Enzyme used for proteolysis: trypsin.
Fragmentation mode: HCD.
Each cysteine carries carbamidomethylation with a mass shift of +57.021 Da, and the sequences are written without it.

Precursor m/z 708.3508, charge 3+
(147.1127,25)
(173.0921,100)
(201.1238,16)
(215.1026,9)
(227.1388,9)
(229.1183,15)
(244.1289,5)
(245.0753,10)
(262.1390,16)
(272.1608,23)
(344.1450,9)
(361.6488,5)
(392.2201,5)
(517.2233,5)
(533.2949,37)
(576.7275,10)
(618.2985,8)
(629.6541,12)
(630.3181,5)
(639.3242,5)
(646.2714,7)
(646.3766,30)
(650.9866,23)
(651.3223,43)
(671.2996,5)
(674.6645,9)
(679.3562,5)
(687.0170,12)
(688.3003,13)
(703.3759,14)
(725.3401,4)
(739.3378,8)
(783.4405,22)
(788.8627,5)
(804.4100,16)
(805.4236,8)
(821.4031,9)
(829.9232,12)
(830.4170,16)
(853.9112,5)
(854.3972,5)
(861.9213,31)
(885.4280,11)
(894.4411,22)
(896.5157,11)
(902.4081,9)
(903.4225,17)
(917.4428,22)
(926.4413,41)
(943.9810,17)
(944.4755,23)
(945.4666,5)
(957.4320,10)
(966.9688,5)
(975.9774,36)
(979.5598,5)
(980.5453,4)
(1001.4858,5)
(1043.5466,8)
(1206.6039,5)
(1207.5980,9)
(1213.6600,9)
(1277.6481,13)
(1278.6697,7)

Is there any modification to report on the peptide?
Yes; oxidation on M11.

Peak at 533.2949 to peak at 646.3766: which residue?
gap=113.0817; residue=leucine or isoleucine (L/I); residue mass=113.0841

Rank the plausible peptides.
TAVEDSDKAYM(ox)LHIGTLDK, probability 0.99

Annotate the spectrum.
y1: 147.11
b2: 173.09
int. VE-28: 201.12
int. VE: 229.12
y2-18: 244.13
int. ED: 245.08
y2: 262.14
b3: 272.16
int. VED: 344.15
y7^2+: 392.22
y5: 533.29
y11-18^2+: 630.32
y11^2+: 639.32
y6: 646.38
y17^3+: 650.99
y17^3+ isotope: 651.32
y18^3+: 674.66
prec-64^3+: 687.02
y12^2+: 703.38
b13^2+: 739.34
y7: 783.44
y14^2+: 804.41
y15-64^2+: 829.92
y15^2+: 861.92
y16-64^2+: 894.44
y8: 896.52
y16-18^2+: 917.44
y16^2+: 926.44
y17-64^2+: 943.98
y17-64^2+ isotope: 944.48
y17-18^2+: 966.97
y17^2+: 975.98
y9-64: 979.56
y9: 1043.55
y10: 1206.60
y11-64: 1213.66
y11: 1277.65